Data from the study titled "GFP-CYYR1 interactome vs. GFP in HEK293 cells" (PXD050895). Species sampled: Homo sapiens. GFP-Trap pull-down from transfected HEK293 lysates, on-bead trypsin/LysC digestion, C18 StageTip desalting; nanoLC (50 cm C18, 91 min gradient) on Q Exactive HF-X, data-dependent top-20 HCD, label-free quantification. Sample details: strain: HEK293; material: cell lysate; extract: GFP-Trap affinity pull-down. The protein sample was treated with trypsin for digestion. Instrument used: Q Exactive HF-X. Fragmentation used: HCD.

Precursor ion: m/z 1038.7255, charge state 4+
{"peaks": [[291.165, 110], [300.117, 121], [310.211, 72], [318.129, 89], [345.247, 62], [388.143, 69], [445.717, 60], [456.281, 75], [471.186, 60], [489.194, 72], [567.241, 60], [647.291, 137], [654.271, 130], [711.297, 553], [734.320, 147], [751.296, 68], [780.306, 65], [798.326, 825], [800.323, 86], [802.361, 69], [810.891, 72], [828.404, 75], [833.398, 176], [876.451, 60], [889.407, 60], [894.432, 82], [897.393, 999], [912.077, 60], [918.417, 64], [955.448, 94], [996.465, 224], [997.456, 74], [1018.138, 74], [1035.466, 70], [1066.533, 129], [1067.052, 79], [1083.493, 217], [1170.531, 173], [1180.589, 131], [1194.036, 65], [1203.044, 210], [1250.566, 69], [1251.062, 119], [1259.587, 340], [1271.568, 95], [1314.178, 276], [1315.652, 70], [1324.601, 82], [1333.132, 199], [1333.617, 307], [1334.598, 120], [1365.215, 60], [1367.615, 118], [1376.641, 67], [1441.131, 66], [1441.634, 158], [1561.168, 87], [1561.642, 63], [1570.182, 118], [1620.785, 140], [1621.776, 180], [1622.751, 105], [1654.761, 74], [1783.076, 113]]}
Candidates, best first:
#1 ELKEQAQQAGLDDEVPHGQESDLFSETSSVVSGSEM(ox)SGK | strong
Mods: oxidation on M36
Elemental formula: C171H271N47O71S
Theoretical neutral mass: 4150.8761 Da
Intensity explained: 63%
Bond coverage: 15 of 38
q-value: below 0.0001
Protein: Elongator complex protein 1 (ELP1, O95163)
Position in protein: 1143-1181
Organism: Homo sapiens
Stretches of unproven order: E1-V15, P16-D22, E35-M36, S37-K39
Fragment matches: 291.17 y3, 300.12 int SET-H2O, 318.13 int SET, 567.24 y5, 654.27 y6, 711.30 y7, 780.31 y8-H2O, 798.33 y8, 802.36 b22+++, 833.40 y9-CH4SO, 897.39 y9, 996.47 y10, 1066.53 b10-NH3, 1083.49 y11, 1170.53 y12, 1194.04 b22-H2O++, 1203.04 b22++, 1250.57 b23-H2O++, 1251.06 b23-NH3++, 1259.59 b23++, 1271.57 y13, 1324.60 b24-NH3++, 1333.13 b24++, 1367.62 b25-H2O++, 1376.64 b25++, 1441.13 b26++, 1441.63 b26++ M+1, 1570.18 b29-NH3++, 1654.76 b15